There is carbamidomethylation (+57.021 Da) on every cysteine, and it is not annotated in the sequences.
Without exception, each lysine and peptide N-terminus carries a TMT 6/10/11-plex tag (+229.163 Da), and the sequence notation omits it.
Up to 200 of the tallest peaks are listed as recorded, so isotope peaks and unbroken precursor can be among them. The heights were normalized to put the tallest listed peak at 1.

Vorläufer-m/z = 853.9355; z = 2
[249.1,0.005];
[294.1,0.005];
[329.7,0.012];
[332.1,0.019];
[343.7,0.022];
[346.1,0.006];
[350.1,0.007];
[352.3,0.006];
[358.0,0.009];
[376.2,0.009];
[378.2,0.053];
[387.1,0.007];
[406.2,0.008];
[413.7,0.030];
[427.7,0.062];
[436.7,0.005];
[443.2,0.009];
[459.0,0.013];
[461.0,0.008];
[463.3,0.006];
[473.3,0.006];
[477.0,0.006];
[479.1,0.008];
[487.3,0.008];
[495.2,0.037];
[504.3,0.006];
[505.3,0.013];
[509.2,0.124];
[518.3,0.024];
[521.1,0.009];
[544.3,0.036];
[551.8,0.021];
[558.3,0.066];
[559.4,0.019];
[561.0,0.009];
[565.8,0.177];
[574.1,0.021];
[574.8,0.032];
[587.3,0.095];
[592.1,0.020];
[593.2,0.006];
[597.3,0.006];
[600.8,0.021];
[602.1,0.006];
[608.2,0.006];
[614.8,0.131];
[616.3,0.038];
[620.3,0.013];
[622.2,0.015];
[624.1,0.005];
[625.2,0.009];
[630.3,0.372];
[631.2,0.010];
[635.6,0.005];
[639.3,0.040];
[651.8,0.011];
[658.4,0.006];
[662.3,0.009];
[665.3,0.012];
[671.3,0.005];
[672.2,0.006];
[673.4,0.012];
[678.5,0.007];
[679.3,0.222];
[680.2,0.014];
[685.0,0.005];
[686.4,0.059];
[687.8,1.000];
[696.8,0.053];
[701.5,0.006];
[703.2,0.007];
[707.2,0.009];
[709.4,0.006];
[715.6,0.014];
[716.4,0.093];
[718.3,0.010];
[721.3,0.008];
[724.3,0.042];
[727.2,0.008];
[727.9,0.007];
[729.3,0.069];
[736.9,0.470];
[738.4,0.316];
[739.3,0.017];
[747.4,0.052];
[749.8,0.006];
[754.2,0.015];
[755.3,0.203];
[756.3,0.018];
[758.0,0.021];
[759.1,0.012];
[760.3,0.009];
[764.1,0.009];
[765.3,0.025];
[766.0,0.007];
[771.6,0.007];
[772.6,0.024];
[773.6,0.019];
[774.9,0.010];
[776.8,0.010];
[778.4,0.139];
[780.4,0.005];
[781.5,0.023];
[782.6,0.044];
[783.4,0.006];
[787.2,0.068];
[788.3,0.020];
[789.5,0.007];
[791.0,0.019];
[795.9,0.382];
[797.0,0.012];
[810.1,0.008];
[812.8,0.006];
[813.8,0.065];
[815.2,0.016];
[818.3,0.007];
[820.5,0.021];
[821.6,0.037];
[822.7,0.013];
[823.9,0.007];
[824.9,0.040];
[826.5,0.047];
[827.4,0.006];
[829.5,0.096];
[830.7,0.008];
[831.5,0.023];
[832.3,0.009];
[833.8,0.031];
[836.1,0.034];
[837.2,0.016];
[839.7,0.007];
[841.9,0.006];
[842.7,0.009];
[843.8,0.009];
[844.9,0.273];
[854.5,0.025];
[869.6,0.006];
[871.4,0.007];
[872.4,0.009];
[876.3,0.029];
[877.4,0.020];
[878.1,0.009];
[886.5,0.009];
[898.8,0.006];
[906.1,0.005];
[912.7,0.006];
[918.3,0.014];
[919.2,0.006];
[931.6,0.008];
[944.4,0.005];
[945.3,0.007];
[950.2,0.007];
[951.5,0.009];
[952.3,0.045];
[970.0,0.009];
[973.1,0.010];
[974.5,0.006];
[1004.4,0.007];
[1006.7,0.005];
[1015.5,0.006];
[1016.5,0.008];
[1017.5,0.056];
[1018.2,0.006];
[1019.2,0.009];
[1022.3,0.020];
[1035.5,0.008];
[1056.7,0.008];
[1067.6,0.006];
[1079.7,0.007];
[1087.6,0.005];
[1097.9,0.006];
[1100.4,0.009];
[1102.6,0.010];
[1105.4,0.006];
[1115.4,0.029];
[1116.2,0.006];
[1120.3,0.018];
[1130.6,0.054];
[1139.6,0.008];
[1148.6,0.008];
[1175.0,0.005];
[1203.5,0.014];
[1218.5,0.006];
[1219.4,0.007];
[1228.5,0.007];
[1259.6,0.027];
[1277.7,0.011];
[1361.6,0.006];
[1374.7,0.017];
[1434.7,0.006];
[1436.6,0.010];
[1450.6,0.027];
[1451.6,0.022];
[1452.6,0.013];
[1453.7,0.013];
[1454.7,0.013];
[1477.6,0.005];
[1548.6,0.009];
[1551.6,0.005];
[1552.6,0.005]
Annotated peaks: 755.3 [y6], 587.3 [b1], 686.4 [b2], 952.3 [b4], 1115.4 [b5], 614.8 [b6^2+], 679.3 [b7^2+], 736.9 [b8^2+], 574.1 [y5-18], 1022.3 [y9-98], 1017.5 [b5-98], 509.2 [b5-98^2+], 1130.6 [b6-98], 565.8 [b6-98^2+], 1259.6 [b7-98], 630.3 [b7-98^2+], 687.8 [b8-98^2+], 738.4 [b9-98^2+], 778.4 [b9-18^2+], 844.9 [p-18^2+], 756.3 [y6 isotope], 1116.2 [b5 isotope]
Proposed peptide: KVS(ph)VYLEDTD (firm)
Molecular formula: C67[13C]8H122N13[15N]2O27P | Matched intensity: 55% | Bonds covered: 7 of 9 | Organism: Homo sapiens

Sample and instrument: The specimen is from Homo sapiens. Sample details: material: liver biopsy; clinical group: chronic hepatitis C virus infection; treatment: before and after direct-acting antiviral therapy mixed in TMT plex. The mass spectrometer used for acquisition was Orbitrap Fusion. Fragments were measured at unit resolution, so match them within 0.5 m/z.